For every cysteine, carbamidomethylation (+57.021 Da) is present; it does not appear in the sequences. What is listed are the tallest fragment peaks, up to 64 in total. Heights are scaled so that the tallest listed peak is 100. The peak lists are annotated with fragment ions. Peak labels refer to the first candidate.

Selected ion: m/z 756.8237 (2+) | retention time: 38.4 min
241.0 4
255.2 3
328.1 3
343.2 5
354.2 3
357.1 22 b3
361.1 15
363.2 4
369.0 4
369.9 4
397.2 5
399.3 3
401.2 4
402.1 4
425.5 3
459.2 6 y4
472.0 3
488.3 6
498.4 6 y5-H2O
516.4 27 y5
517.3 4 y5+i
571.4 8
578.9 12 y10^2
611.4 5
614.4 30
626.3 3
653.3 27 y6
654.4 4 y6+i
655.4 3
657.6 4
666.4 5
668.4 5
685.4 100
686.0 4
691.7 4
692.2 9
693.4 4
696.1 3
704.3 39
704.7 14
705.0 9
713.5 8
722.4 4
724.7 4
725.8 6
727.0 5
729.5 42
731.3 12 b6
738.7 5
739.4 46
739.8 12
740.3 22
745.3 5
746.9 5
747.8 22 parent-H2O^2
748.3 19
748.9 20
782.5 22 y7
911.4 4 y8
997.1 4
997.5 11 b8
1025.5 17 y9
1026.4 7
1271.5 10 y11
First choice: (+42.01)-AQDMNEEHGGNIR
Chance of being right: 0.99
Modifications: acetylation on the N-terminus
Formula: C59H93N21O24S
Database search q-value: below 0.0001
Protein match: PHD-type domain-containing protein (AB1Y20_001259, A0AB34KBJ3)
Location: 2-14
Measured neutral mass: 1511.633 Da

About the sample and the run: Organism of origin: Prymnesium parvum. Experimental condition: strain: 12B1; material: lyophilized cell pellet; extract: tryptic peptides (urea/SDS lysate). Proteolysis was carried out with trypsin. Instrument: Orbitrap Fusion (fragmentation by CID). The fragment scans are low resolution (about ±0.5 m/z).